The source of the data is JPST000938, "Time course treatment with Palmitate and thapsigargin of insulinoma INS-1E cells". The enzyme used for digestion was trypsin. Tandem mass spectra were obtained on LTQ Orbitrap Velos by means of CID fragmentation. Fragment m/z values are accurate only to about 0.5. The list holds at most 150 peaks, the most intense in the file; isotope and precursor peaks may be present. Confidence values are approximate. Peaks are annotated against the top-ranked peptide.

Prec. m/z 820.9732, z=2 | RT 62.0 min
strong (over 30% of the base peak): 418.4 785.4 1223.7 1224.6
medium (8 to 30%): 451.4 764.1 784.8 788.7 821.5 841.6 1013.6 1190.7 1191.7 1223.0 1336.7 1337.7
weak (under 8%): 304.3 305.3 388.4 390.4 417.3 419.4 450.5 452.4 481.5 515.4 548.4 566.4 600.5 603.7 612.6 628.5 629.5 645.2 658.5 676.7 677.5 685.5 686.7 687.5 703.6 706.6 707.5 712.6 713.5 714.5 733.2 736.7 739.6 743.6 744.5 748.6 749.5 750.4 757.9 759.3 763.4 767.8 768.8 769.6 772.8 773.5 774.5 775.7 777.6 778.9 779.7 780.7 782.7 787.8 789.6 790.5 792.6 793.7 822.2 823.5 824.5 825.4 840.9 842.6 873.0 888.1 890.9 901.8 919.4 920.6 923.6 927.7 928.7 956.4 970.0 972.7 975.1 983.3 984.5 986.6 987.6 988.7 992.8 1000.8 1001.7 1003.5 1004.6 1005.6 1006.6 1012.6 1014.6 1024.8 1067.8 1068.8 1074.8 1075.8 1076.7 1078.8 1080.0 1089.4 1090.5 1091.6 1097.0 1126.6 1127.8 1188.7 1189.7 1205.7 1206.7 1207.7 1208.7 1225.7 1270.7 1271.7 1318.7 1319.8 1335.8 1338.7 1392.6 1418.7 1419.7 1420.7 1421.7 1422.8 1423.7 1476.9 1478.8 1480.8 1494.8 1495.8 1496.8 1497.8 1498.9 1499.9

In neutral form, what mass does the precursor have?
The neutral mass is 1639.932 Da, from (m/z − 1.00728) × 2.

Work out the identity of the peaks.
451.4 y1 +K[+304.2054]
566.4 y2 +D
713.5 y3 +F
841.6 y4 +Q
1013.6 y6 +GD
1223.7 y8 +PI
612.6 y8^2
418.4 b1 +[+304.2054]-L
628.5 b3 +PI
1075.8 b7
1190.7 b8 +D
823.5 y4-18
824.5 y4-17
1205.7 y8-18
390.4 a1
419.4 b1 isotope
452.4 y1 isotope
629.5 b3 isotope
825.4 y4-17 isotope
842.6 y4 isotope
1014.6 y6 isotope
1076.7 b7 isotope
1191.7 b8 isotope
1224.6 y8 isotope

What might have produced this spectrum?
1) [+304.2054]-LPIGDQFDK[+304.2054] (high, 99%)

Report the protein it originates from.
NADH dehydrogenase [ubiquinone] 1 alpha subcomplex assembly factor 4 (Ndufaf4, Q9NQR8, Rattus norvegicus), residues 95 to 103 (not unique: other genes encoding it, 1).

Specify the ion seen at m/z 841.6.
m/z 841.6: y4, the last 4 residues (QFDK), charge 1+.